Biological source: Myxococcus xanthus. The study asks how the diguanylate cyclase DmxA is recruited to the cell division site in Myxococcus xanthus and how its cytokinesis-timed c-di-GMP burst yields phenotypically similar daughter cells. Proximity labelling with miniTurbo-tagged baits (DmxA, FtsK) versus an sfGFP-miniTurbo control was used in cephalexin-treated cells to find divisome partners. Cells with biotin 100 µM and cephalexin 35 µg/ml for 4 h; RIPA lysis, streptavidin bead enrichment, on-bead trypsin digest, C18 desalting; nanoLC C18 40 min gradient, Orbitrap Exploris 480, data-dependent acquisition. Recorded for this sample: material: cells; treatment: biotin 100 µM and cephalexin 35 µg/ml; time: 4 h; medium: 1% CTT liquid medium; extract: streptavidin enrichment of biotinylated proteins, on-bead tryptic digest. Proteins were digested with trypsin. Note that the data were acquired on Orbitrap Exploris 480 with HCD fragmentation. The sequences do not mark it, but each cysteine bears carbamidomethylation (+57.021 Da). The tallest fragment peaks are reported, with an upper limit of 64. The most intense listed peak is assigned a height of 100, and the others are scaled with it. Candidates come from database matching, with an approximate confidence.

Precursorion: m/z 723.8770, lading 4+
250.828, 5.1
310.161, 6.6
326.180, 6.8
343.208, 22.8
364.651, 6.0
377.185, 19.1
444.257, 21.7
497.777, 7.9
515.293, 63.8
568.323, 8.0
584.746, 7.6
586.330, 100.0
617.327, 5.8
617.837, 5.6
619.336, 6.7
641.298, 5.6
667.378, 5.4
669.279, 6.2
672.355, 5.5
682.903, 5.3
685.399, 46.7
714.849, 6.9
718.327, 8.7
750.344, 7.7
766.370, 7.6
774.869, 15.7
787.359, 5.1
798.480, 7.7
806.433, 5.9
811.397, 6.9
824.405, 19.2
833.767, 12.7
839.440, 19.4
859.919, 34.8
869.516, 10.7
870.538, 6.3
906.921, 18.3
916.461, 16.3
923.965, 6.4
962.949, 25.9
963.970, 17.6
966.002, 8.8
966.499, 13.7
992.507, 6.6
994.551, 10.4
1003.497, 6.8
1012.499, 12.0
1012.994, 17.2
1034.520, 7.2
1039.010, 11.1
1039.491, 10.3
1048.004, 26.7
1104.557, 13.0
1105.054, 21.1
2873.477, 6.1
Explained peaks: 326.180 (y3-NH3) | 343.208 (y3) | 377.185 (b3) | 444.257 (y4) | 515.293 (y5) | 568.323 (y6-H2O) | 586.330 (y6) | 667.378 (y7-H2O) | 685.399 (y7) | 798.480 (y8) | 839.440 (y25+++) | 869.516 (y9) | 962.949 (b18++) | 1003.497 (b19-H2O++) | 1012.499 (b19++) | 1012.994 (b19++ isotope) | 1039.010 (b20-H2O++) | 1039.491 (b20-NH3++) | 1048.004 (b20++) | 1104.557 (b21++) | 1105.054 (b21++ isotope)
Matches:
1. TFQPGPTQGPDGERVEDLVALVAATPAR, probability 90%
Molecular formula: C126H202N36O42
Calculated mass: 2891.4777 Da
Precursor mass error: +0.4 ppm
Intensity explained: 60%
Cleavages seen: 9 of 27
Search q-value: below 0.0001
Organism: Myxococcus xanthus
Observed mass: 2891.479 Da
Order not fixed by the main ion series: T1-Q3, P4-L18, P26-R28